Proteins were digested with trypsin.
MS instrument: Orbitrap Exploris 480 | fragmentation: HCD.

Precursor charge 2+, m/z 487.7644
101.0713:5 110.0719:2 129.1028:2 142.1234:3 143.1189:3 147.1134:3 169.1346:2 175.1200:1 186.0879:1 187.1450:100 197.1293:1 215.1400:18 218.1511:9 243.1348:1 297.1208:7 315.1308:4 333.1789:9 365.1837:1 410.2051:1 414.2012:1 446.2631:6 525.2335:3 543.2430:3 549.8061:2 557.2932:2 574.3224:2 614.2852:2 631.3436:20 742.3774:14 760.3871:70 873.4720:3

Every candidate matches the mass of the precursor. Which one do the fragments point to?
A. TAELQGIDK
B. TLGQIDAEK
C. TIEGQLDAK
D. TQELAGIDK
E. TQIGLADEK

C, TIEGQLDAK. Matches (b and y ions) = 2 for A, 4 for B, 9 for C, 2 for D and 2 for E.

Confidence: firm, 99%
Annotation: 147.1134 -> y(1) | 218.1511 -> y(2) | 333.1789 -> y(3) | 446.2631 -> y(4) | 574.3224 -> y(5) | 631.3436 -> y(6) | 760.3871 -> y(7) | 873.4720 -> y(8) | 215.1400 -> b(2) | 129.1028 -> y(1)-H2O | 557.2932 -> y(5)-NH3 | 742.3774 -> y(7)-H2O | 197.1293 -> b(2)-H2O | 187.1450 -> a(2) | 186.0879 -> internal GQ | 243.1348 -> internal IE | 297.1208 -> internal EGQ-H2O | 315.1308 -> internal EGQ | 414.2012 -> internal GQLD | 101.0713 -> imm(Q)